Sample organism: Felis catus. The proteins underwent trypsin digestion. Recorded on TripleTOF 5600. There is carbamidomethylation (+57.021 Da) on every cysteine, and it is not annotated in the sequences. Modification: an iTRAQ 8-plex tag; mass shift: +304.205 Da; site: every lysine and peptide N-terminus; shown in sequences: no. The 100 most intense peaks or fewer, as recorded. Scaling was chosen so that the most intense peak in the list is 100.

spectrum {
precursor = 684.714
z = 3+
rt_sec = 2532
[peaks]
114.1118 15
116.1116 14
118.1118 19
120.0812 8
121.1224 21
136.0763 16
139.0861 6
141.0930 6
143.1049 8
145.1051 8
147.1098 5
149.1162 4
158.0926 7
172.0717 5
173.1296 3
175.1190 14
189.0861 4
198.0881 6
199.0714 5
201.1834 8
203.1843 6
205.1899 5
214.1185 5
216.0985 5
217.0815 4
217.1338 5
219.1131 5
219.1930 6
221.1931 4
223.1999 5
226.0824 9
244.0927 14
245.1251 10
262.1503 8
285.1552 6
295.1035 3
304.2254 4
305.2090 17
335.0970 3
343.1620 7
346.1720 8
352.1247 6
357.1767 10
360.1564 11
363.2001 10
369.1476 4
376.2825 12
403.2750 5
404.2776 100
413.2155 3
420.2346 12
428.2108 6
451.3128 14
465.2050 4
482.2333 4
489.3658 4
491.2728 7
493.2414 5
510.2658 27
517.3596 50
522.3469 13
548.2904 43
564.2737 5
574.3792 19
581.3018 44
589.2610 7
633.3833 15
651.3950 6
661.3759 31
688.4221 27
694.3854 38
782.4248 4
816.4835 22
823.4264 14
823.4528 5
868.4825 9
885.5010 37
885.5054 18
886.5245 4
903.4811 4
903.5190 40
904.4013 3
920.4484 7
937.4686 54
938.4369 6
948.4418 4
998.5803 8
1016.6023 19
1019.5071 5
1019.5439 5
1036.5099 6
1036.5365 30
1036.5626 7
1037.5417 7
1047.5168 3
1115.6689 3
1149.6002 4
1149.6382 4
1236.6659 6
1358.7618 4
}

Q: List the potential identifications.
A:
  VIGNQSLVNELAFTSR, probability 99%

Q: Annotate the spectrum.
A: tag reporter 114.1118, tag reporter 116.1116, tag reporter 118.1118, tag reporter 121.1224, y1-NH3 158.0926, int(GN) 172.0717, y1 175.1190, int(TS) 189.0861, int(QS-H2O) 198.0881, int(VN) 214.1185, int(QS) 216.0985, int(AF) 219.1131, int(NE-H2O) 226.0824, int(NE) 244.0927, y2-NH3 245.1251, y2 262.1503, int(IGN) 285.1552, cleaved tag 305.2090, int(VNE) 343.1620, y3-NH3 346.1720, int(NEL) 357.1767, y3 363.2001, a1 376.2825, b1 404.2776, int(IGNQ) 413.2155, int(NELA) 428.2108, a2 489.3658, y4-NH3 493.2414, y4 510.2658, b2 517.3596, y5-NH3 564.2737, b3 574.3792, y5 581.3018, b4 688.4221, y6 694.3854, b5 816.4835, y7 823.4264, b6-H2O 885.5054, b6 903.5190, y8-NH3 920.4484, y8 937.4686, b7-H2O 998.5803, b7 1016.6023, y9-NH3 1019.5071, y9 1036.5365, y9 isotope 1037.5417, b8 1115.6689, y10 1149.6382, y11 1236.6659, b10 1358.7618

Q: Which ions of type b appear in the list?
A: b1, b2, b3, b4, b5, b6, b7, b8 and b10.